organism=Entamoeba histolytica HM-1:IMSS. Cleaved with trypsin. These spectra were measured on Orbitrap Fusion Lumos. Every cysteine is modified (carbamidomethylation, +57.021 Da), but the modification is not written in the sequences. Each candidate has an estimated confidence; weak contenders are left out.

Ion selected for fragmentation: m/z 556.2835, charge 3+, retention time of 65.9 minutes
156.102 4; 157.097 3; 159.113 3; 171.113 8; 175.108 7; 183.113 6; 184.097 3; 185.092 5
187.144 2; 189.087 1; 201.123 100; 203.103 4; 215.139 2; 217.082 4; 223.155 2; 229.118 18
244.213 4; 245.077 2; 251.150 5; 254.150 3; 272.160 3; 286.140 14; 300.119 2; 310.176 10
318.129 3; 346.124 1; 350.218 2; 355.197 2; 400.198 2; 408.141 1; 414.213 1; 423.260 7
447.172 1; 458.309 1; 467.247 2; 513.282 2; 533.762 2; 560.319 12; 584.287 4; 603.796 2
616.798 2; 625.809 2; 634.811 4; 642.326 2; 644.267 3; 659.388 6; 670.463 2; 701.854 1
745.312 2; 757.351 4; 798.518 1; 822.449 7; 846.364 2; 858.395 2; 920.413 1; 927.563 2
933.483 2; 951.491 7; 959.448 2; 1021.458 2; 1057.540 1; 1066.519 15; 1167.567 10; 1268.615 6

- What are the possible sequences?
  DLGLTTDEYVHLYK
P(correct): 0.99

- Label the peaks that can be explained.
  310.176 [y_2 +YK], 423.260 [y_3 +L], 560.319 [y_4 +H], 659.388 [y_5 +V], 822.449 [y_6 +Y], 951.491 [y_7 +E], 1066.519 [y_8 +D], 533.762 [y_8^2+], 1167.567 [y_9 +T], 584.287 [y_9^2+], 1268.615 [y_10 +T], 634.811 [y_10^2+], 229.118 [b_2 +DL], 286.140 [b_3 +G], 933.483 [y_7-H2O], 467.247 [y_7-H2O^2+], 625.809 [y_10-H2O^2+], 201.123 [a_2], 171.113 [int(LG)], 175.108 [int(TT-CO)], 185.092 [int(TT-H2O)], 187.144 [int(LT-CO)], 189.087 [int(TD-CO)], 203.103 [int(TT)], 215.139 [int(LT)], 217.082 [int(TD)], 223.155 [int(HL-CO)], 245.077 [int(DE)], 251.150 [int(HL)], 254.150 [int(GLT-H2O)], 272.160 [int(GLT)], 300.119 [int(TTD-H2O)], 318.129 [int(TTD)], 346.124 [int(TDE)], 350.218 [int(VHL)], 400.198 [int(YVH)], 408.141 [int(DEY)], 414.213 [int(HLY)], 447.172 [int(TTDE)], 513.282 [int(YVHL)]

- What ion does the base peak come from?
  m/z 201.123 is labelled a_2, which refers to the first 2 residues (DL), charge 1+, minus CO.

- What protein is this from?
  Unconventional myosin IB (EHI_110810, C4LUC7), residues 74 to 87.

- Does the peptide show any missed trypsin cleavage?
  No missed cleavages.